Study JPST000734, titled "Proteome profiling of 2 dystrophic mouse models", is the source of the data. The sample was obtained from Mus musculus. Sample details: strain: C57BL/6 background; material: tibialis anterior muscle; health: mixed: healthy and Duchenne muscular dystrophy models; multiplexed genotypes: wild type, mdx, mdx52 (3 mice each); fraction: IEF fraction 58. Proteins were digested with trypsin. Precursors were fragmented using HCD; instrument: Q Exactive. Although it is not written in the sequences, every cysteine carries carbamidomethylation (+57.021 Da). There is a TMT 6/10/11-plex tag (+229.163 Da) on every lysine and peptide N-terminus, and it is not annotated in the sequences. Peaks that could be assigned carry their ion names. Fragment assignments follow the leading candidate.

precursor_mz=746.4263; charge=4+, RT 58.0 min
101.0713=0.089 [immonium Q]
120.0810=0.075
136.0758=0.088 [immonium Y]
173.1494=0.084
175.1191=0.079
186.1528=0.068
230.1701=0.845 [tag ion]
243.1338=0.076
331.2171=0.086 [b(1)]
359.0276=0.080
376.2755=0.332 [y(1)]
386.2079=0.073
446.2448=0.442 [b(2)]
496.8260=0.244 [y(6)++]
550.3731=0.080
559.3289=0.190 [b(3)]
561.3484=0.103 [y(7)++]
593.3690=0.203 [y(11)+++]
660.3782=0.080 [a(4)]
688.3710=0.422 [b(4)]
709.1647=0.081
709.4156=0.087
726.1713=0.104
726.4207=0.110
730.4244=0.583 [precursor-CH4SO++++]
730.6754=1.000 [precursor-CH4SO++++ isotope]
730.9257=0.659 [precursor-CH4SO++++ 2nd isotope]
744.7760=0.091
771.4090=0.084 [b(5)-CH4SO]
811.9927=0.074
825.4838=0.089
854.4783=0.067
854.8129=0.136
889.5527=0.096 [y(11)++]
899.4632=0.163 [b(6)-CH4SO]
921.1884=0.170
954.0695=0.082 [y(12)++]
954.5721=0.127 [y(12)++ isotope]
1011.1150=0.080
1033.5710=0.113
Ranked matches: {"TDLEM[+15.9949]QIEGLKEELAYLRK": "99%"}
Calculated monoisotopic mass: 2981.6716 Da
Mass error: +1.5 ppm
Intensity explained: 77%
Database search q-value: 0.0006
Precursor neutral mass: 2981.676 Da
Order not shown by the fragments: M5-I7, G9-E12, L14-R18